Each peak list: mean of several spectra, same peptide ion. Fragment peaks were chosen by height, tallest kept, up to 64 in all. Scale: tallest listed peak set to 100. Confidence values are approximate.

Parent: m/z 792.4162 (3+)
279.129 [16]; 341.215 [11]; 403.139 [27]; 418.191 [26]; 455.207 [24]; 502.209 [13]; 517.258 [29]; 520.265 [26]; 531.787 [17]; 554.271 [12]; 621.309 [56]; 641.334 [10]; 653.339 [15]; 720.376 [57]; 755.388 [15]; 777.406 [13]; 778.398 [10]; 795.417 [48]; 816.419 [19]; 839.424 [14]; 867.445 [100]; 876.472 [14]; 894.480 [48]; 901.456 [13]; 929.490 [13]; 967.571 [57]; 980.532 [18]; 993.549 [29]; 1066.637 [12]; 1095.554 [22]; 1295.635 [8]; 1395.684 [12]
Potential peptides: {"QVLPLEDVVSEADIFVTTTGNK": "secure"}
Elemental formula: C105H171N25O37
Order not shown by the fragments: Q1-L3, P4-D7, E11-A12, T18-K22
Peaks accounted for: y5 = 520.27; y6 = 621.31; y7 = 720.38; y8 = 867.45; y9 = 980.53; y10 = 1095.55; y12 = 1295.64; b3 = 341.22; b7 = 795.42; b8 = 894.48; b9 = 993.55; b13 = 1395.68; b7-H2O = 777.41; b7-NH3 = 778.40; b8-H2O = 876.47; SEAD internal = 403.14; PLED internal = 455.21; PLEDV internal = 554.27; PLEDVV internal = 653.34

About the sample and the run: Organism(s): Zea mays. Precursor fragmentation: CID.